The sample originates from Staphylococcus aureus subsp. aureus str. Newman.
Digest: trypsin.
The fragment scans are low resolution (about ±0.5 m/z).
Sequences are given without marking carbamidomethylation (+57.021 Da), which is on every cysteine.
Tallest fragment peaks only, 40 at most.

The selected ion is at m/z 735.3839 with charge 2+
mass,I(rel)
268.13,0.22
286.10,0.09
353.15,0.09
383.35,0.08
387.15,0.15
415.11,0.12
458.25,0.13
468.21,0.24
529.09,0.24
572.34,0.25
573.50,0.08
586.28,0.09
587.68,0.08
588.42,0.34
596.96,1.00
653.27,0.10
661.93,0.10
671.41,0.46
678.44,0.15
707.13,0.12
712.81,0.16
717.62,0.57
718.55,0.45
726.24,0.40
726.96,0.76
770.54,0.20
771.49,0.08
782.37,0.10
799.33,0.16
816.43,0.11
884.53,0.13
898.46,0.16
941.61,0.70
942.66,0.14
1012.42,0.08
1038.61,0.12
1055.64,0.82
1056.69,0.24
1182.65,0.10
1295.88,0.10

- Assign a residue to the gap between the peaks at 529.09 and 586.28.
  Observed difference: 57.19. Matching residue: glycine (G). Residue mass: 57.02.

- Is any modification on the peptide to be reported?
  None to report.

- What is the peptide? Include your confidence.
  GGYHNGNVVNGILR [firm]

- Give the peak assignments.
  596.96 y11++, 1055.64 y10+, 941.61 y9+, 671.41 y6+, 726.24 prec-H2O++, 572.34 y5+, 1056.69 y10+ 13C, 529.09 b5+, 770.54 y7+, 898.46 b9+, 799.33 b8+, 387.15 a4+, 678.44 y12++, 942.66 y9+ 13C, 884.53 y8+, 458.25 y4+, 707.13 y13++, 415.11 b4+, 1038.61 y10-NH3+, 1182.65 b12+, 782.37 b8-NH3+, 586.28 b6+, 771.49 y7+ 13C, 383.35 y3-H2O+, 1012.42 b10+, 573.50 y5+ 13C

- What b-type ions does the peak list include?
  b4, b5, b6, b8, b9, b10 and b12.

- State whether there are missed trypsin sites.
  No missed sites.

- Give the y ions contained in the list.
  y4, y5, y6, y7, y8, y9, y10, y11, y12 and y13.

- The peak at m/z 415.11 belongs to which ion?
  Peak at m/z 415.11, assigned b4+: the first 4 residues (GGYH), charge 1+.